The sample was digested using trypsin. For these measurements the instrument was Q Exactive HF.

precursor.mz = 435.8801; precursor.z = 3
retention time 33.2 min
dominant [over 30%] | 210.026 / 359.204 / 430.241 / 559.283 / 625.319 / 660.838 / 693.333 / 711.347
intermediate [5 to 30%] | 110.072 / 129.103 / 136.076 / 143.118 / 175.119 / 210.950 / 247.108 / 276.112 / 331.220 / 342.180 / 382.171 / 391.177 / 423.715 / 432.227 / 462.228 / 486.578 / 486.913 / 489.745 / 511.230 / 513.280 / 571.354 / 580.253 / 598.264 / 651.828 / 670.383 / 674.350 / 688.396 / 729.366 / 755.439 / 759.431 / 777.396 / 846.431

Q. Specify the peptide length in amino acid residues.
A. 11 amino acid residues.

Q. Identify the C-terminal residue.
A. Arginine, i.e. R.

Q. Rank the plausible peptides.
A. EYVHSIM(+15.99)APSR
Posterior probability: 0.99

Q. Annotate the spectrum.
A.
- 175.119: y1
- 359.204: y3
- 430.241: y4
- 777.396: y7
- 729.366: b6
- 342.180: y3-NH3
- 513.280: y5-CH4SO
- 511.230: b4-H2O
- 598.264: b5-H2O
- 711.347: b6-H2O
- 110.072: imm. H
- 136.076: imm. Y

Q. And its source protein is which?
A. Uncharacterized protein (CHLRE_12g509750v5, A8IKI9), residues 244 to 254.

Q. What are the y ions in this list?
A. y1, y3, y4 and y7.

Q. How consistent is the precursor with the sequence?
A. The error is +0.1 ppm relative to the theoretical m/z of 435.8801.

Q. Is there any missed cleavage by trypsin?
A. There are none.